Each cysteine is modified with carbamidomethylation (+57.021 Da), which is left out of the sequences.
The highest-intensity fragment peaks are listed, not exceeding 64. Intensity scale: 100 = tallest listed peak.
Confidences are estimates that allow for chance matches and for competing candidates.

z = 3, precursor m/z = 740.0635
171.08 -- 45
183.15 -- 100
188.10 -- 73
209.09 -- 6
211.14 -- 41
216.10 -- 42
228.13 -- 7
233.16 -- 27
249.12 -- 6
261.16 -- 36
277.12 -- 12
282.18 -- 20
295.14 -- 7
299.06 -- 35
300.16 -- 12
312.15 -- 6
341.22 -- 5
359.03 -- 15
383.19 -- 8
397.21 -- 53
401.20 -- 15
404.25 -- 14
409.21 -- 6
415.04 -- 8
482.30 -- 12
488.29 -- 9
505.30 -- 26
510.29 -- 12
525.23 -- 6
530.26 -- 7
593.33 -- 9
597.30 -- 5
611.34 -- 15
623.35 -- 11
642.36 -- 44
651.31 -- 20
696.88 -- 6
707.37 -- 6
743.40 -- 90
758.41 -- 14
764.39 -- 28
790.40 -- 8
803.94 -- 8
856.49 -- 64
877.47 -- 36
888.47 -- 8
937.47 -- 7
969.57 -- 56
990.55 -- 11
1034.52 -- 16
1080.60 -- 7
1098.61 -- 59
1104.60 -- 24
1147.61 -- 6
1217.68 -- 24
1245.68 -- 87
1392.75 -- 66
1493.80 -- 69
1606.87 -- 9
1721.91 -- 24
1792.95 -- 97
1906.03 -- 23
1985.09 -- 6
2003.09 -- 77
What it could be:
1) NTPIADLTFFELLTHTSGLK (prob. 99%)
Mods: none
Molecular formula: C102H160N24O31
Mass error: +0.2 ppm
Explained intensity: 75%
Bonds covered: 15 of 19
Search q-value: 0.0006
Taxon: Flavobacterium johnsoniae
Precursor neutral mass: 2217.169 Da
Peak identities:
171.08 -- 45 ?
183.15 -- 100 int. PI-28
188.10 -- 73 a2
209.09 -- 6 ?
211.14 -- 41 int. PI
216.10 -- 42 b2
228.13 -- 7 ?
233.16 -- 27 ?
249.12 -- 6 int. TF
261.16 -- 36 ?
277.12 -- 12 int. FE
282.18 -- 20 int. PIA
295.14 -- 7 b3-18
299.06 -- 35 ?
300.16 -- 12 int. IAD
312.15 -- 6 ?
341.22 -- 5 ?
359.03 -- 15 ?
383.19 -- 8 ?
397.21 -- 53 int. PIAD
401.20 -- 15 int. ADLT
404.25 -- 14 y4
409.21 -- 6 b4-17
415.04 -- 8 ?
482.30 -- 12 ?
488.29 -- 9 ?
505.30 -- 26 y5
510.29 -- 12 int. PIADL
525.23 -- 6 int. TFFE
530.26 -- 7 ?
593.33 -- 9 ?
597.30 -- 5 ?
611.34 -- 15 int. PIADLT
623.35 -- 11 y11^2
642.36 -- 44 y6
651.31 -- 20 ?
696.88 -- 6 y12^2
707.37 -- 6 b7-18
743.40 -- 90 y7
758.41 -- 14 ?
764.39 -- 28 ?
790.40 -- 8 ?
803.94 -- 8 y14^2
856.49 -- 64 y8
877.47 -- 36 ?
888.47 -- 8 y16-17^2
937.47 -- 7 ?
969.57 -- 56 y9
990.55 -- 11 ?
1034.52 -- 16 ?
1080.60 -- 7 y10-18
1098.61 -- 59 y10
1104.60 -- 24 ?
1147.61 -- 6 ?
1217.68 -- 24 ?
1245.68 -- 87 y11
1392.75 -- 66 y12
1493.80 -- 69 y13
1606.87 -- 9 y14
1721.91 -- 24 y15
1792.95 -- 97 y16
1906.03 -- 23 y17
1985.09 -- 6 y18-18
2003.09 -- 77 y18

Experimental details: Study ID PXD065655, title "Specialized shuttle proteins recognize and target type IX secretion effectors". Sample: Flavobacterium johnsoniae. Experimental condition: strain: CJ1827 (streptomycin-resistant derivative of ATCC 17061); material: cell lysate; medium: Casitone Yeast Extract (CYE); extract: anti-GFP co-immunoprecipitation after DSSO cross-linking. Protease: trypsin. Mass spectrometer: Q Exactive Plus. Charge deconvolution was applied to those fragments whose charge was readable.